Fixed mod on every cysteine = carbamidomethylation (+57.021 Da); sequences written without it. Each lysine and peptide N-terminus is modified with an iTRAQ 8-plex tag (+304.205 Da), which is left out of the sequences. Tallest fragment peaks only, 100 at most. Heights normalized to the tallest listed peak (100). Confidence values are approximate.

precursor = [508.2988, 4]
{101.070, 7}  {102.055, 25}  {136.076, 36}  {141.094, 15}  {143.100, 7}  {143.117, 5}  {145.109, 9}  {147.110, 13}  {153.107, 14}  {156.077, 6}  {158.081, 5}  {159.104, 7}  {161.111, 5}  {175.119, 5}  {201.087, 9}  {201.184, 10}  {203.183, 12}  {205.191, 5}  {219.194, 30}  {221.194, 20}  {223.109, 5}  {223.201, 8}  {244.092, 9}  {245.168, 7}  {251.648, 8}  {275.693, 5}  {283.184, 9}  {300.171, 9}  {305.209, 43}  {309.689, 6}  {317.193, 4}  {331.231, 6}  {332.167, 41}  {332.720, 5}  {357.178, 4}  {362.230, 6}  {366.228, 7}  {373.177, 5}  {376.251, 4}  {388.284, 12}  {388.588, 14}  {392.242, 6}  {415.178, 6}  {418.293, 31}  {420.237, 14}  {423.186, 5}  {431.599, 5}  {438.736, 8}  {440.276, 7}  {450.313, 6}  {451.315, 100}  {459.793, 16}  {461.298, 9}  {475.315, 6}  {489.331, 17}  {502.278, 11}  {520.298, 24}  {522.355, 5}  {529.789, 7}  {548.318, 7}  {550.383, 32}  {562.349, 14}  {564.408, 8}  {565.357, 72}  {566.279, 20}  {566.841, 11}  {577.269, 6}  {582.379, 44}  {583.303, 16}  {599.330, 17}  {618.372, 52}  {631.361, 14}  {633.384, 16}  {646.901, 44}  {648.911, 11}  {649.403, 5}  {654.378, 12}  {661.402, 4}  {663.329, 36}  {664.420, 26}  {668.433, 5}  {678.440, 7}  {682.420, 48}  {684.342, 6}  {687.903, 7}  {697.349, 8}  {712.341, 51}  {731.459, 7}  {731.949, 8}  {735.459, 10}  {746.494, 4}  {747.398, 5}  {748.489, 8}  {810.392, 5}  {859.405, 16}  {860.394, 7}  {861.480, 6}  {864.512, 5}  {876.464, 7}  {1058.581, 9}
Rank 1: SQINELSYLQVK [99%]
Monoisotopic mass: 2029.1669 Da
Error: -0.4 ppm
Bonds covered: 7 of 11
Order not shown by the fragments: N4-E5, L6-L9
Fragment matches: 101.070 imm. Q, 102.055 imm. E, 136.076 imm. Y, 275.693 y2++, 305.209 intact tag, 392.242 b1+, 451.315 y1+, 520.298 b2+, 550.383 y2+, 633.384 b3+, 678.440 y3+, 876.464 b5+, 1058.581 b7-H2O+

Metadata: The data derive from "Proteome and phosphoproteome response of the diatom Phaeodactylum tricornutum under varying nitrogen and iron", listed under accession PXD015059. This one is from Phaeodactylum tricornutum. Conditions of this sample: material: cells. Peptides were produced with trypsin as the protease. Spectra were acquired on LTQ Orbitrap Velos.